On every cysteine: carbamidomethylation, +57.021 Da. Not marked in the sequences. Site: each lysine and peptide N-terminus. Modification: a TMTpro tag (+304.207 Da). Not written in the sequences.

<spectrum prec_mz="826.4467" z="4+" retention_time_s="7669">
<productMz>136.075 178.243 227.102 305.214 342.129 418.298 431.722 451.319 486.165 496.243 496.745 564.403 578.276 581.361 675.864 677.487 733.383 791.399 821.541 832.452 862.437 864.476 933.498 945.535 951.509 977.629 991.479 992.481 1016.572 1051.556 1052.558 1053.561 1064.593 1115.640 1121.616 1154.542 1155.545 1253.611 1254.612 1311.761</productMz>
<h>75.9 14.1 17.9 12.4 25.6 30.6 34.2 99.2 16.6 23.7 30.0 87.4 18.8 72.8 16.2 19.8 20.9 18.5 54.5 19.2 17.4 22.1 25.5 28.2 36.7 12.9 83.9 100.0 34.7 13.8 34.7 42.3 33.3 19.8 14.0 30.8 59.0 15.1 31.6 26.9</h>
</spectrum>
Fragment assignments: 136.075 (immonium Y), 227.102 (int(PE)), 305.214 (cleaved tag), 418.298 (b1), 451.319 (y1), 564.403 (y2), 581.361 (b2), 677.487 (y3), 821.541 (y5), 864.476 (b5), 951.509 (b6), 977.629 (y7), 1064.593 (b7), 1121.616 (b8)
Peptide: LYPGESIGQTSDISSPELM(ox)GVGSLLK
Match probability: 90%
Modified residues: oxidation on M19; Formula: C133[13C]14H242N30[15N]4O48S; Monoisotopic mass: 3301.7613 Da; Mass error: -1.1 ppm; Bond coverage: 11 of 25; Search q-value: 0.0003; From protein: E3 ubiquitin-protein ligase HERC2 (HERC2, O95714); Protein positions: 1065-1090; Taxon: Homo sapiens; Observed mass: 3301.758 Da; Residues the ladder does not order: P3-E5, Q9-M19, G20-V21, G22-S23

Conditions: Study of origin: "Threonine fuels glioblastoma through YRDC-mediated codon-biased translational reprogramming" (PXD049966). The sample analysed here came from Homo sapiens. The sample: strain: GSC456; material: glioblastoma stem cells; health: glioblastoma; fraction: 04. The protein sample was treated with trypsin for digestion. Instrument = Orbitrap Fusion Lumos; fragmentation = HCD.